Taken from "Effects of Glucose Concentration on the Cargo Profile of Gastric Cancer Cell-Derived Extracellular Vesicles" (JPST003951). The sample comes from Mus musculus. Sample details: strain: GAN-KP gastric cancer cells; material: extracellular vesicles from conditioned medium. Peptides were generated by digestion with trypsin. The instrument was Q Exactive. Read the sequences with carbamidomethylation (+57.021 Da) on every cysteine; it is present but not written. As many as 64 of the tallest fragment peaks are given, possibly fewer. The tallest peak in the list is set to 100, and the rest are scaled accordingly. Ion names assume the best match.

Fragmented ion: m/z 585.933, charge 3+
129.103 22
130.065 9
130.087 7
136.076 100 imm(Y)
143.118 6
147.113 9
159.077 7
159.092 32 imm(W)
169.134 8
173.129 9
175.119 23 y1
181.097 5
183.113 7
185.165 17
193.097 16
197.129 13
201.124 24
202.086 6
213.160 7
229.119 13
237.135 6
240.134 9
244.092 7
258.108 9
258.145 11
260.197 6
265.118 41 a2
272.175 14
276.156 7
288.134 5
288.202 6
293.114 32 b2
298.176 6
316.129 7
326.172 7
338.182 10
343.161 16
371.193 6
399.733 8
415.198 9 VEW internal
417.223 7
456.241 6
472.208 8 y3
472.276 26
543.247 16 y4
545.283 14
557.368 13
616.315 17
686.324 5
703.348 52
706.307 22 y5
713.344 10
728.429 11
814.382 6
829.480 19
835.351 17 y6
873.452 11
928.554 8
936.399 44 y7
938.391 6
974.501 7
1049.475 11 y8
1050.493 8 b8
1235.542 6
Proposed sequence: YEVEWITEYACHR
Confidence: 99%
Formula: C79H110N20O24S; Calculated mass: 1754.7723 Da; Explained intensity: 40%; Bonds covered: 8 of 12; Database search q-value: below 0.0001; Species: Mus musculus; Observed mass: 1754.777 Da
Another precursor seems to contribute: QKWLLLTGISAQQNR, charge 3, m/z 586.00; its peaks: 417.223 y3, 545.283 y4, 616.315 y5, 703.348 y6, 873.452 y8, 974.501 y9